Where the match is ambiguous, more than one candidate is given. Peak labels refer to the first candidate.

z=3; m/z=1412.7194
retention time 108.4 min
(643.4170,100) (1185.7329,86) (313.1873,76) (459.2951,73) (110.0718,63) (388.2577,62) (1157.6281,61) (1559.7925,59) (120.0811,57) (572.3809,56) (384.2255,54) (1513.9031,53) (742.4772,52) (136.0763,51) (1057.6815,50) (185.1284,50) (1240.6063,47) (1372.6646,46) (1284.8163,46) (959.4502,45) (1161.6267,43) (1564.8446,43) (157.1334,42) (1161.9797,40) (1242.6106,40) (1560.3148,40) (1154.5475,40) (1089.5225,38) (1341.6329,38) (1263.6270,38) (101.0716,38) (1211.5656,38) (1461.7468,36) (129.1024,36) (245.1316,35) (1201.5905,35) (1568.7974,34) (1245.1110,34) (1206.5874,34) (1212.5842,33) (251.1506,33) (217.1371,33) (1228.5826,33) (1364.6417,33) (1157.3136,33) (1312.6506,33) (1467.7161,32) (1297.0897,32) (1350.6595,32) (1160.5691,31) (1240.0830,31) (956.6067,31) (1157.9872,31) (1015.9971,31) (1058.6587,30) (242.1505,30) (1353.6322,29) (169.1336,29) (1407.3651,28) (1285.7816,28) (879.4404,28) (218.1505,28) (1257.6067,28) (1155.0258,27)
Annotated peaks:
- y2, 218.1505
- y4, 388.2577
- y5, 459.2951
- y6, 572.3809
- y7, 643.4170
- y8, 742.4772
- y10, 956.6067
- y11, 1057.6815
- y12, 1185.7329
- y15, 1513.9031
- b2, 185.1284
- b3, 313.1873
- b4, 384.2255
- b8, 879.4404
- b11, 1228.5826
- b17++, 959.4502
- b18++, 1015.9971
- b19++, 1089.5225
- y1-H2O, 129.1024
- b11-NH3, 1211.5656
- a2, 157.1334
- int(IQ), 242.1505
- immonium Q, 101.0716
- immonium H, 110.0718
- immonium F, 120.0811
- immonium Y, 136.0763
Candidates, best first:
1) AIQAYGM(ox)KPHDIFEANDLFENGNMTQVQTTLVALAGLAK, 90%
PTMs: oxidation on M7
Formula: C187H295N49O59S2
Mass error: +7.8 ppm
Explained intensity: 49%
Bonds covered: 18 of 38
Source protein: Calponin-3 (CNN3, Q15417)
Taxon: Homo sapiens
Observed mass: 4235.136 Da
Residues the ladder does not order: A1-I2, Y5-K8, P9-D11, I12-D17, E20-M24, T25-V27, T30-L31, G36-L37, A38-K39

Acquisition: The sample is from Homo sapiens. Sample details: material: cultured cells; method: SILAC triplex (light, medium, heavy), Q Exactive HCD DDA; mixed cell types: embryonic stem cells, embryonic stem cell-derived MSC, bone marrow-derived MSC; extract: cytosolic protein fraction; fraction: 3. Cleavage enzyme: trypsin. The peptide ions were fragmented by HCD.